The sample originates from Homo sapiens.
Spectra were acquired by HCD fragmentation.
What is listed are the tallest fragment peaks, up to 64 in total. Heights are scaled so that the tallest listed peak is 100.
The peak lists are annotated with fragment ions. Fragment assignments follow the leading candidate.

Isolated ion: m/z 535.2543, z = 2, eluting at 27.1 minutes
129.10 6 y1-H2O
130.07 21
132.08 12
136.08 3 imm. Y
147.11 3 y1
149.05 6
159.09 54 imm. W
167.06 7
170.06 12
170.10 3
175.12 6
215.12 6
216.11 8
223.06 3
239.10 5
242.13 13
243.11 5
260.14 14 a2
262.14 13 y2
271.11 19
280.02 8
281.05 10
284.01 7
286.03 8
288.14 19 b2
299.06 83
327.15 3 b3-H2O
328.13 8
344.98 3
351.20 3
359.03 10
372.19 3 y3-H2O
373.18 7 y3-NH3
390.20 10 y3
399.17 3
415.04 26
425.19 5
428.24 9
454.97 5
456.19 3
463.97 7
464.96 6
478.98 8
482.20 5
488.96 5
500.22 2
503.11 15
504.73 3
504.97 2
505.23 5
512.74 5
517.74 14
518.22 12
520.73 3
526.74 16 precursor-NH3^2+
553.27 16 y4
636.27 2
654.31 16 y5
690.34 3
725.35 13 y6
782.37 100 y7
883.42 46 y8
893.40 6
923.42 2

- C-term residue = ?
  K, lysine.

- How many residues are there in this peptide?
  Peptide length = 9 residues.

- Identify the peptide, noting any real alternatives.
  1. WTGATYQDK [almost certain]

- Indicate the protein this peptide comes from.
  Eukaryotic translation initiation factor 3 subunit D (EIF3D, O15371), residues 45 to 53.

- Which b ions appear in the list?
  b2.